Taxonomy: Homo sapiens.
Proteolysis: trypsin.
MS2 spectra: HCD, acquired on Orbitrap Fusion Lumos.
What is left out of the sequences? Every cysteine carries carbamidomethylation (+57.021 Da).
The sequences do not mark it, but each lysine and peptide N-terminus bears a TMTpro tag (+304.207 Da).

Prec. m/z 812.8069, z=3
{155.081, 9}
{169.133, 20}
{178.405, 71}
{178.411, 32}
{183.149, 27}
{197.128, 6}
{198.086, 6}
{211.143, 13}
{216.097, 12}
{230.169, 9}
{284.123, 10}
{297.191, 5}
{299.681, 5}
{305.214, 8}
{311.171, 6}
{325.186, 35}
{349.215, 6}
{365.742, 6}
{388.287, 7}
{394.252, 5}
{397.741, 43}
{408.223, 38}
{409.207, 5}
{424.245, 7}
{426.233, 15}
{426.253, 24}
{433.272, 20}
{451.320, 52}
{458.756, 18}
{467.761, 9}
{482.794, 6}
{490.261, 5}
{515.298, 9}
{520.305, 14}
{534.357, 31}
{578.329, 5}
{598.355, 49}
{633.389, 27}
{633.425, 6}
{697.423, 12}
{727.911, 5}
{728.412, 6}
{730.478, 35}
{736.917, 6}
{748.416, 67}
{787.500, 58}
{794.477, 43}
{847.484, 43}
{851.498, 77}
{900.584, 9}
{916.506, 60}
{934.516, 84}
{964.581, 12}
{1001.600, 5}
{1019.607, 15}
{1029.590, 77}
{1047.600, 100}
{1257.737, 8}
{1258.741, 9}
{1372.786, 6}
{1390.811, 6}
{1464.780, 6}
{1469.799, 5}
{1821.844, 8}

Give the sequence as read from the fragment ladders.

Since the precursor at m/z 812.8069 has charge 3+, its neutral mass is 2435.399 Da.

y ladder from the C-terminus, baseline water + proton = 19.018:
y1 451.320: +432.302 = K(+304.21)
y2 598.355: +147.035 = M(+15.99)
y3 697.423: +99.068 = V
y4 794.477: +97.054 = P
y5 851.498: +57.021 = G
y6 964.581: +113.083 = L/I
What is left from the last y ion to MH+: 1471.83 = a gap, left open

In the b series, reading runs from the N-terminus and begins at a proton (1.007):
b1 433.272: +432.265 = Q with the terminal +304.21
b2 520.305: +87.033 = S
b3 633.389: +113.084 = L/I
b4 748.416: +115.027 = D
b5 847.484: +99.068 = V
b6 934.516: +87.032 = S
b7 1047.600: +113.084 = L/I
b9 1257.737: +210.137 = a gap that could be L/I + P

Across the two ladders, b 1257.737 to the complement of y 964.581: 215.10 = a gap that could be N + T, or Q + S

From these steps alone: QSLDVSL[210.137 Da][215.10 Da]LGPVM[Oxidation]K. L = Leu or Ile.

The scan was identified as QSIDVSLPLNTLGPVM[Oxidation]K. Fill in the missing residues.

The gap of 210.137 is PL, calculated 210.137.
The gap of 215.10 is NT, calculated 215.091.
The whole peptide comes to 2435.395 Da, against 2435.399 measured.

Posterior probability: 99%
Peak annotations: b7+ = 1047.60; b6+ = 934.52; b7-H2O+ = 1029.59; y5+ = 851.50; b4+ = 748.42; b6-H2O+ = 916.51; y5-CH4SO+ = 787.50; y1+ = 451.32; y2+ = 598.36; y4++ = 397.74; y4+ = 794.48; b5+ = 847.48; y4-CH4SO+ = 730.48; int. PLN = 325.19; y2-CH4SO+ = 534.36; int. LP-CO = 183.15; b3+ = 633.39; y5++ = 426.25; b1+ = 433.27; int. PV-CO = 169.13; int. PLNT = 426.23; a7+ = 1019.61; b2+ = 520.31; int. LP = 211.14; y6+ = 964.58; y3+ = 697.42; int. NT = 216.10; b9+ M+1 = 1258.74; int. GP = 155.08; y6-CH4SO+ = 900.58; tag ion = 305.21; b9+ = 1257.74; y3-CH4SO+ = 633.43; int. PV = 197.13; y3++ = 349.22; y4-CH4SO++ = 365.74; y6++ = 482.79; y10-NH3+ = 1372.79; int. NT-H2O = 198.09; y5-CH4SO++ = 394.25; y2++ = 299.68